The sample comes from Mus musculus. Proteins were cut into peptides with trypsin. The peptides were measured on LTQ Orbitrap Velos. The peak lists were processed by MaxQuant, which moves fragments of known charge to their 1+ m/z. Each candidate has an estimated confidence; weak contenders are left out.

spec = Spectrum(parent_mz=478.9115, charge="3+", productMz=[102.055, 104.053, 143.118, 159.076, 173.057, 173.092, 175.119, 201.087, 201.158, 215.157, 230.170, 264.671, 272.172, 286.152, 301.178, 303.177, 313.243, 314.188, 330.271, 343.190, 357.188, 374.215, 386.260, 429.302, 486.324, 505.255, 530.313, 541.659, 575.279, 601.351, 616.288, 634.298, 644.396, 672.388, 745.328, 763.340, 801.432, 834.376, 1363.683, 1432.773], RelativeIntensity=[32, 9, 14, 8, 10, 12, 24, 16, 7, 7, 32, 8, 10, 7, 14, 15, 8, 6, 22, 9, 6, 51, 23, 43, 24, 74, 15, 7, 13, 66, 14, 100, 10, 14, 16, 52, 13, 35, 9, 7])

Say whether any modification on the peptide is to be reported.
Yes, this peptide carries a TMT 6/10/11-plex tag on K2.

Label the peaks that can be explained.
175.119 = y1 | 303.177 = y2 | 374.215 = y3 | 505.255 = y4 | 634.298 = y5 | 763.340 = y6 | 834.376 = y7 | 1363.683 = y10 | 429.302 = b2 | 215.157 = b2 2+ | 486.324 = b3 | 601.351 = b4 | 301.178 = b4 2+ | 672.388 = b5 | 801.432 = b6 | 286.152 = y2-NH3 | 357.188 = y3-NH3 | 616.288 = y5-H2O | 745.328 = y6-H2O | 644.396 = a5 | 173.057 = int GD | 173.092 = int AE-CO | 201.087 = int AE | 530.313 = int K[TMT6plex]GD | 102.055 = imm(E) | 104.053 = imm(M) | 230.170 = whole tag

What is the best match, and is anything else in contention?
1) AK[TMT6plex]GDAEEMAQR (99%)

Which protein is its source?
Band 4.1-like protein 2 (Epb41l2, O70318), residues 124 to 134.